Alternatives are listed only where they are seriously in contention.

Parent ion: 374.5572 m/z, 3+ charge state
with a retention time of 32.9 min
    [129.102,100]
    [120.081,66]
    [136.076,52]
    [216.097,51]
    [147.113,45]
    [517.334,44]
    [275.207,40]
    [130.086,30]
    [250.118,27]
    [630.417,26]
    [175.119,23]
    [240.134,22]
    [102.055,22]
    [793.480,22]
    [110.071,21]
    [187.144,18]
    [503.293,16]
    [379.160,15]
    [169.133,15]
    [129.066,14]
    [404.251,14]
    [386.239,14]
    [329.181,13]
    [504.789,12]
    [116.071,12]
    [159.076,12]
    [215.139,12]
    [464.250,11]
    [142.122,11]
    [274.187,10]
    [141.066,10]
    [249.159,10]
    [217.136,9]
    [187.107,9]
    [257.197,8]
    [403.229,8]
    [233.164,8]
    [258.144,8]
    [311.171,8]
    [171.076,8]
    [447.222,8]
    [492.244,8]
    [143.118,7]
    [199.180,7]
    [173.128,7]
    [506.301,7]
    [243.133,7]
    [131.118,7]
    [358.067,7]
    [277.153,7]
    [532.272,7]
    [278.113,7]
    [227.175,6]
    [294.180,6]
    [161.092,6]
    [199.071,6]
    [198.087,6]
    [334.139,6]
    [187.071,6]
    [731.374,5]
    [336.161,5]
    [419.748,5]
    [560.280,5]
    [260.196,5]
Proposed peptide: ITNYIIEKK, 99%
Chemical formula: C52H88N12O15
Calculated monoisotopic mass: 1120.6492 Da
Organism: Homo sapiens
Stretches of unproven order: none
Ion assignments:
E immonium: 102.055
y1-H2O: 129.102
y1-NH3: 130.086
Y immonium: 136.076
y1: 147.113
a2: 187.144
b2: 215.139
y2-H2O: 257.197
y2: 275.207
b3-H2O: 311.171
b3: 329.181
internal TNY: 379.160
y3-H2O: 386.239
y3: 404.251
a4: 464.250
b4: 492.244
y8 2+: 504.789
y4: 517.334
y5: 630.417
y6: 793.480

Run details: The biological material was derived from Homo sapiens. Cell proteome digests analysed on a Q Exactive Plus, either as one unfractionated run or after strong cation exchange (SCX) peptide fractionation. Experimental condition: method: strong cation exchange fractionation; extract: strong cation exchange peptide fraction; fraction: SCX fraction X. The digesting enzyme was trypsin. Precursors were fragmented using HCD.